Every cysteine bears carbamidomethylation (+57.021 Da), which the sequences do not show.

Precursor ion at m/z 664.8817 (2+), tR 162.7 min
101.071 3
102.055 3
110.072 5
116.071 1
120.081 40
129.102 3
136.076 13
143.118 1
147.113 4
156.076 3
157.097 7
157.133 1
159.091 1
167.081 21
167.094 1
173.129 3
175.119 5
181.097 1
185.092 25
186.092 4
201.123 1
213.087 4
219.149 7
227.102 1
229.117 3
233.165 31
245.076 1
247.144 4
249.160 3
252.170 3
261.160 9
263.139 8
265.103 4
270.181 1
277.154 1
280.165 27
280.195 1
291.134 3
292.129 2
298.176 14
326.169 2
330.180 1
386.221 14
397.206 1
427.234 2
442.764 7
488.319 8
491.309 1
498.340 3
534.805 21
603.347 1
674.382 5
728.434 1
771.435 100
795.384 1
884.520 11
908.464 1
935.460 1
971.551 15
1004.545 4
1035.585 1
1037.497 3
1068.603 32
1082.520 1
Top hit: FLPSLPADLLSR - high, 99%
Mods: none
Molecular formula: C62H101N15O17
Theoretical neutral mass: 1327.7500 Da
Source protein: Testis-expressed protein 10 (TEX10, Q9NXF1)
Location: 624-635
Stretches of unproven order: F1-L2, L9-S11
Peaks accounted for: immonium F at 120.081, internal-PS-28 at 157.097, internal-PS-18 at 167.081, internal-SL-28 at 173.129, y1 at 175.119, internal-PS at 185.092, internal-SL at 201.123, internal-DL at 229.117, a2 at 233.165, b2 at 261.160, internal-LPS-18 at 280.165, internal-LPS at 298.176, y7^2+ at 386.221, internal-LPAD at 397.206, b4-18 at 427.234, y8^2+ at 442.764, y4 at 488.319, y10^2+ at 534.805, y5 at 603.347, y6 at 674.382, y7 at 771.435, y8 at 884.520, y9 at 971.551, y10 at 1068.603

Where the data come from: Source species: Homo sapiens. Sample details: material: cultured cells; medium: RPMI 1640 with 10% fetal calf serum. Peptides were fragmented with HCD.